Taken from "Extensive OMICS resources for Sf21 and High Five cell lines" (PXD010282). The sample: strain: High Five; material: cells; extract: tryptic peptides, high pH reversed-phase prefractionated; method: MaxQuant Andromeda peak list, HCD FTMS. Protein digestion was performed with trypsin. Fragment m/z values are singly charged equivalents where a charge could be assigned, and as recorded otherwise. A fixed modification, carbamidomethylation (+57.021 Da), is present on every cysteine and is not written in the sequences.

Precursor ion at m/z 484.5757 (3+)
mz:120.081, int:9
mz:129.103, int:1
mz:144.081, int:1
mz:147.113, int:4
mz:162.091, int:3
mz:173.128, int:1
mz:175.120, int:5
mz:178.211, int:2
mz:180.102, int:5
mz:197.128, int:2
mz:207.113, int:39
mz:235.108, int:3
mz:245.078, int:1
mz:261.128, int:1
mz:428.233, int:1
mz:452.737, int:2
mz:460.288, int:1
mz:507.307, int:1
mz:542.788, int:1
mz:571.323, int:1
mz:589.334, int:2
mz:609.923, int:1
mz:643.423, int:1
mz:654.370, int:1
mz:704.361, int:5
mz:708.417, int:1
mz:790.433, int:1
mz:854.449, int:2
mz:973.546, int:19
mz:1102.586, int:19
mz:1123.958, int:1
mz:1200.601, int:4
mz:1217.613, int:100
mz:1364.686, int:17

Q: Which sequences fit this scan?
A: SFDELRDETIAR (prob. 0.99)

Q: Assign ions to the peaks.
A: 120.08: Imm-F, 175.12: y1+, 207.11: a2+, 235.11: b2+, 245.08: internal DE, 460.29: y4+, 542.79: y9-H2O++, 571.32: y5-H2O+, 589.33: y5+, 704.36: y6+, 973.55: y8+, 1102.59: y9+, 1200.60: y10-NH3+, 1217.61: y10+, 1364.69: y11+

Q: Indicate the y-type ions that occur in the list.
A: y1, y4, y5, y6, y8, y9, y10 and y11.

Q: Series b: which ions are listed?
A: b2.

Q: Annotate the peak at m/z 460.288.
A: It is y4+ at m/z 460.288: the last 4 residues (TIAR), charge 1+.

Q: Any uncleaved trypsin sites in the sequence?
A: Missed sites: 1, after R6.